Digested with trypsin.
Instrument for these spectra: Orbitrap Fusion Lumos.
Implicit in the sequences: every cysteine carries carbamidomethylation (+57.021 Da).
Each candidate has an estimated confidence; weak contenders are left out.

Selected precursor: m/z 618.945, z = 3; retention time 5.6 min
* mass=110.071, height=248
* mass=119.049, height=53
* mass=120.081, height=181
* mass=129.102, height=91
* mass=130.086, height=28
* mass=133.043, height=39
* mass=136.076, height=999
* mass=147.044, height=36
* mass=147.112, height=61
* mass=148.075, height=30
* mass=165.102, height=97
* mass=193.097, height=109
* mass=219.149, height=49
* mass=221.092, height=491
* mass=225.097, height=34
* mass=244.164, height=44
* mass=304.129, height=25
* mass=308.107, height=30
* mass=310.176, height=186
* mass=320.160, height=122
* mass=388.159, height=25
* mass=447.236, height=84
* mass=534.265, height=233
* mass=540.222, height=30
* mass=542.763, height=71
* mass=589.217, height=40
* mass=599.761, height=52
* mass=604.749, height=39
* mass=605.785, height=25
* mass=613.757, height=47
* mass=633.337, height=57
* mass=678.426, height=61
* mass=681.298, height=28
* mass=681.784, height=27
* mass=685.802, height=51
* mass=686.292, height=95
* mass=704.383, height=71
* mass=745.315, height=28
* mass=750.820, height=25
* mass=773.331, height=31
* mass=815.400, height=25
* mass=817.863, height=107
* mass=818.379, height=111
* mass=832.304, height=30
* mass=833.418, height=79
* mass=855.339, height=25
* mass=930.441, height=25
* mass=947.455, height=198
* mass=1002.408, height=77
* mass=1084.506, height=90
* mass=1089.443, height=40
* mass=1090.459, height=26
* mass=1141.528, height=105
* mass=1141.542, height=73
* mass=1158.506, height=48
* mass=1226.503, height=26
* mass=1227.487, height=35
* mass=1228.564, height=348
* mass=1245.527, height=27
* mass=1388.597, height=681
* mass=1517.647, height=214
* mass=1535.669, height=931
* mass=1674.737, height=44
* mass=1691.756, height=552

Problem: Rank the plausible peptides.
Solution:
#1 YGVFCSGHNEAVSHYK, 99%

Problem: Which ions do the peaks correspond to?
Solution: 110.071 -> immonium H, 120.081 -> immonium F, 129.102 -> y1-H2O+, 130.086 -> y1-NH3+, 133.043 -> immonium C(cam), 136.076 -> immonium Y, 147.112 -> y1+, 193.097 -> a2+, 221.092 -> b2+, 225.097 -> SH internal, 308.107 -> FC internal, 310.176 -> y2+, 320.160 -> b3+, 388.159 -> SHY internal, 447.236 -> y3+, 534.265 -> y4+, 542.763 -> y9++, 605.785 -> y11-H2O++, 633.337 -> y5+, 685.802 -> y12-H2O++, 686.292 -> y12-NH3++, 773.331 -> b14++, 815.400 -> y7-H2O+, 817.863 -> y14++, 833.418 -> y7+, 930.441 -> y8-NH3+, 947.455 -> y8+, 1084.506 -> y9+, 1141.542 -> y10+, 1228.564 -> y11+, 1388.597 -> y12+, 1517.647 -> y13-H2O+, 1535.669 -> y13+, 1674.737 -> y15-NH3+, 1691.756 -> y15+

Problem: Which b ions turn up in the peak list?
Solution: b2, b3 and b14.